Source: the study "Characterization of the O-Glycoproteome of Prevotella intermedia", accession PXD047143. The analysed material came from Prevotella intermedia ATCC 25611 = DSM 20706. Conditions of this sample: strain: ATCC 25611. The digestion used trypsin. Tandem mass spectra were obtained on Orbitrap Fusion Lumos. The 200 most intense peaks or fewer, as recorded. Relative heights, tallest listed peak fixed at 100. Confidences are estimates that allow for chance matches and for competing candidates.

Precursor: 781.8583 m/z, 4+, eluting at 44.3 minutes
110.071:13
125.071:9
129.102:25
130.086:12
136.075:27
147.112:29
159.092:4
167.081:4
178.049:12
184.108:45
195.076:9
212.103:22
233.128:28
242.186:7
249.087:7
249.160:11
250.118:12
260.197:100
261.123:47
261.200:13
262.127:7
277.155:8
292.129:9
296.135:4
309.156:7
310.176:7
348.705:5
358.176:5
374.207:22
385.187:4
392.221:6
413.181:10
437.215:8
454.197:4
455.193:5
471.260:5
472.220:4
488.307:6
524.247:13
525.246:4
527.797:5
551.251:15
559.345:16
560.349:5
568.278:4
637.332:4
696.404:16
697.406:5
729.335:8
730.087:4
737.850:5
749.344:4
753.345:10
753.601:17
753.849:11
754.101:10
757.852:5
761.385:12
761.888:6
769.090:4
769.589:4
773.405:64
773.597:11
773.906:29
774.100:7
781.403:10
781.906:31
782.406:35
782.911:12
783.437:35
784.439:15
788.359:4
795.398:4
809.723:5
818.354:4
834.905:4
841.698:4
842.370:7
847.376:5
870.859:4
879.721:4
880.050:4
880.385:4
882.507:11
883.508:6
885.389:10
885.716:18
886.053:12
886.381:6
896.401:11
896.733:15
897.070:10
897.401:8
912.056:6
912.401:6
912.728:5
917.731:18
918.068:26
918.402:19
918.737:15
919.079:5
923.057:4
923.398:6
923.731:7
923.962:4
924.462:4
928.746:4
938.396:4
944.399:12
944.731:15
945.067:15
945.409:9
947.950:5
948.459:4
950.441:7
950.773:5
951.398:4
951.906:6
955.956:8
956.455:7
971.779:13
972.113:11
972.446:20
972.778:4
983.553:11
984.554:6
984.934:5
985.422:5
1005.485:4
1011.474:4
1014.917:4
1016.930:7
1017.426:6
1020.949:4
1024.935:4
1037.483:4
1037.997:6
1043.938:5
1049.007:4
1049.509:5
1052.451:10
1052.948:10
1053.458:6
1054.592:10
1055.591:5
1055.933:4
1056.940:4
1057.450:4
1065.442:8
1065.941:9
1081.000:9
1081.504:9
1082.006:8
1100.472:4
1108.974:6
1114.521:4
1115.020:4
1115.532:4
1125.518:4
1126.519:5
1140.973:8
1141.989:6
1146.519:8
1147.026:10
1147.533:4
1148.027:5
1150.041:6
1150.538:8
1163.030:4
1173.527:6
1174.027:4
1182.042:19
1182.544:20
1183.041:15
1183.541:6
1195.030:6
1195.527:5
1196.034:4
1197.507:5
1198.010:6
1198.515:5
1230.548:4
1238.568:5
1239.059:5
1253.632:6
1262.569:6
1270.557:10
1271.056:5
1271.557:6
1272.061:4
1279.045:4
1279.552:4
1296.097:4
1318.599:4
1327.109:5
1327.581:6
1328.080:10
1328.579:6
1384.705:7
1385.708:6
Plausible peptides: unassigned